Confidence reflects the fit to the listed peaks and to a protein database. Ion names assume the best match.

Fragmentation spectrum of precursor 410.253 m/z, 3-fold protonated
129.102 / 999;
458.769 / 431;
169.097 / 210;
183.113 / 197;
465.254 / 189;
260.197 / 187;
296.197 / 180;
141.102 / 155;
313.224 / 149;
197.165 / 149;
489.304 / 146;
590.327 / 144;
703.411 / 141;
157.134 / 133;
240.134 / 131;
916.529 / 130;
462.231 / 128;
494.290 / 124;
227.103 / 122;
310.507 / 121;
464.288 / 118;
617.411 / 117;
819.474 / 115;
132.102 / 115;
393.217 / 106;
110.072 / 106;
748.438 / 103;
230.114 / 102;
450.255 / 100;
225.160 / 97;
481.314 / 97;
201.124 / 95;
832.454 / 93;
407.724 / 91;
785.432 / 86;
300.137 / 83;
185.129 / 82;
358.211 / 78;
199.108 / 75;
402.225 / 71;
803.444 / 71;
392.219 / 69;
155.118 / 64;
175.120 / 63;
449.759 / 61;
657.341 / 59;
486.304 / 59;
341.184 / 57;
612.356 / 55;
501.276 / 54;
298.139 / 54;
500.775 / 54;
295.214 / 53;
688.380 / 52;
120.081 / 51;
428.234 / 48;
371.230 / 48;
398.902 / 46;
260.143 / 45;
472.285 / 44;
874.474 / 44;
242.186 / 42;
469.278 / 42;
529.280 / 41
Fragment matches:
y1: 132.102
b2-17: 225.160
int. APA: 240.134
b2: 242.186
y2: 260.197
b3-18: 295.214
b3-17: 296.197
int. PAM: 300.137
b3: 313.224
int. KTQ: 358.211
y3-17: 371.230
int. PAMK: 428.234
y8-18(2+): 449.759
y8-17(2+): 450.255
y8(2+): 458.769
b5-17: 464.288
b5: 481.314
int. KTQK: 486.304
y4: 489.304
y9(2+): 494.290
int. PAMKT: 529.280
b6: 612.356
int. PAMKTQ: 657.341
y6: 748.438
y7: 819.474
y8: 916.529
ID: KLAPAMKTQKL (confident)
Modifications: none
Monoisotopic mass: 1227.7373 Da
Source protein: Protein PRR14L (PRR14L, Q5THK1)
Species: Homo sapiens
Neutral mass: 1227.737 Da
Order taken from the database: K1-L2, T8-Q9

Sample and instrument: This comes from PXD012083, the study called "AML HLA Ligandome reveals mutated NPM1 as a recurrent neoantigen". Source species: Homo sapiens. Digestion protocol: none (no protease). Fragmented using HCD.